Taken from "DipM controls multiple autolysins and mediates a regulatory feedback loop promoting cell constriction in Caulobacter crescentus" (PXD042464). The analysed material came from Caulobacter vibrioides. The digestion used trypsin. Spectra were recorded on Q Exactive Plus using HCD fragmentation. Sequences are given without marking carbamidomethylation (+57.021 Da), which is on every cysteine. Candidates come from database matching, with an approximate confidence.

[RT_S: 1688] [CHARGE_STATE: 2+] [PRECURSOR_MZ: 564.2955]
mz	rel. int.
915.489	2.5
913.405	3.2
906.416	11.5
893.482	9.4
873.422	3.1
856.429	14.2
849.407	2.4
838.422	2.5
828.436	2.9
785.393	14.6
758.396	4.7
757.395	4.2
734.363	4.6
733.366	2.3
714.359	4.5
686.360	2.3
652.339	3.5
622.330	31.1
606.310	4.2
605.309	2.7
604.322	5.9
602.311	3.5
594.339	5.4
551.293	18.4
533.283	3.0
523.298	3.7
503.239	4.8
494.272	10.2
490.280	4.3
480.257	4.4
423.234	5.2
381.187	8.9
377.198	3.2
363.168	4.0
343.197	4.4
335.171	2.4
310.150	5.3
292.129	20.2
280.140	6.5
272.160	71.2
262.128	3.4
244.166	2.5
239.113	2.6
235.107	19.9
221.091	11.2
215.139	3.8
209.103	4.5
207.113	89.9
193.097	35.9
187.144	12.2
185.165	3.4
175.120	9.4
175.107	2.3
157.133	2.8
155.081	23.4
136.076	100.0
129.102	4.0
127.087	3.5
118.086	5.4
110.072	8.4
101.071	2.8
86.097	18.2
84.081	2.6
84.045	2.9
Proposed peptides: {"AYGALTHAAPGV": "99%"}
PTMs: none; Formula: C51H78N14O15; Calculated mass: 1126.5771 Da; Precursor mass error: -0.6 ppm; Bond coverage: 10 of 11; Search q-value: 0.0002; Protein match: 5-methyltetrahydropteroyltriglutamate--homocysteine methyltransferase (metE, Q9AAW1); Protein positions: 243-254; Protein's organism: Caulobacter vibrioides; Observed mass: 1126.576 Da; Cleavage: one end was not made by the enzyme; Order taken from the database: A1-Y2
Annotation: 86.097 -> imm. L/I; 110.072 -> imm. H; 118.086 -> y1; 127.087 -> PG-CO internal; 136.076 -> imm. Y; 155.081 -> PG internal; 175.107 -> y2; 187.144 -> LT-CO internal; 193.097 -> YG-CO internal; 207.113 -> a2; 209.103 -> HA internal; 215.139 -> LT internal; 221.091 -> YG internal; 235.107 -> b2; 239.113 -> TH internal; 272.160 -> y3; 280.140 -> HAA internal; 292.129 -> b3; 310.150 -> THA internal; 335.171 -> a4; 343.197 -> y4; 363.168 -> b4; 381.187 -> THAA internal; 423.234 -> ALTH internal; 551.293 -> y6; 652.339 -> y7; 686.360 -> a7; 714.359 -> b7; 757.395 -> a8; 785.393 -> b8; 828.436 -> a9; 838.422 -> b9-H2O; 856.429 -> b9; 893.482 -> y10